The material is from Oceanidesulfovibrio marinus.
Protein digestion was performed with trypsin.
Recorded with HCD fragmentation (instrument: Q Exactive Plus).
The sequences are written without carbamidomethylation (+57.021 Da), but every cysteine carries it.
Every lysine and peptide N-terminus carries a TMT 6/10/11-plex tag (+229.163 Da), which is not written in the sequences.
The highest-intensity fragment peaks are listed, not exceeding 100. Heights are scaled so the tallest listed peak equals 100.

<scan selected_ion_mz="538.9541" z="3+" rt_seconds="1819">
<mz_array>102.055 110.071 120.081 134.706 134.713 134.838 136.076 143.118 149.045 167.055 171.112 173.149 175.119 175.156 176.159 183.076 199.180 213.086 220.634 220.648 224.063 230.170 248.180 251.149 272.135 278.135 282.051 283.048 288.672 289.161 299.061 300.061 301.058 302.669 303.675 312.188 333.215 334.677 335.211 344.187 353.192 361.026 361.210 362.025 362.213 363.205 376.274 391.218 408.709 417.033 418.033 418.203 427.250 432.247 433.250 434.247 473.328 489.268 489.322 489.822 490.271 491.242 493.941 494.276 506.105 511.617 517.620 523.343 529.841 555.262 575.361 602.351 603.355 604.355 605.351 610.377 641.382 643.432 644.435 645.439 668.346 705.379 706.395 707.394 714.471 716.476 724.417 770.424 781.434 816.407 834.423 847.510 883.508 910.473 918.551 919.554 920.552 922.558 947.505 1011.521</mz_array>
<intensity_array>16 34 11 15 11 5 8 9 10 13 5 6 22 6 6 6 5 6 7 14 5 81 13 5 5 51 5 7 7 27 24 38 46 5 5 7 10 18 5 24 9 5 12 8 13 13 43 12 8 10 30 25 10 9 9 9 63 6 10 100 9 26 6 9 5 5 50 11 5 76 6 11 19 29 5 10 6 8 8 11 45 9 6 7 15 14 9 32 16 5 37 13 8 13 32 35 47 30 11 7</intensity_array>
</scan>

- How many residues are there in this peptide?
  Peptide length = 11 residues.

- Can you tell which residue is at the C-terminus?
  The residue is arginine (R).

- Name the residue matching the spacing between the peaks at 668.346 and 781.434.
  Measured gap 113.088 versus residue mass 113.084: a match to leucine or isoleucine (L/I).

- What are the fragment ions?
  175.119 y(1) +R | 289.161 y(2) +N | 418.203 y(3) +E | 555.262 y(4) +H | 278.135 y(4)++ | 668.346 y(5) +L | 334.677 y(5)++ | 781.434 y(6) +I | 391.218 y(6)++ | 910.473 y(7) +E | 1011.521 y(8) +T | 705.379 b(4) | 834.423 b(5) +E | 947.505 b(6) +I | 272.135 y(2)-NH3 | 427.250 b(2)-CH4SO | 641.382 b(4)-CH4SO | 770.424 b(5)-CH4SO | 816.407 b(5)-H2O | 883.508 b(6)-CH4SO | 517.620 precursor-CH4SO+++ | 102.055 E immonium | 110.071 H immonium | 230.170 tag ion

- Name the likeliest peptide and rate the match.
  {"M(ox)NLTEILHENR": 0.99}

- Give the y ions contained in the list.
  y1, y2, y3, y4, y5, y6, y7 and y8.

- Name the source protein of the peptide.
  RsbT co-antagonist protein RsbRD N-terminal domain-containing protein (DQK91_17330, A0A6P1ZC14), residues 1 to 11.

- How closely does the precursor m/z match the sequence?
  The theoretical m/z is 538.9539, which gives an error of +0.4 ppm.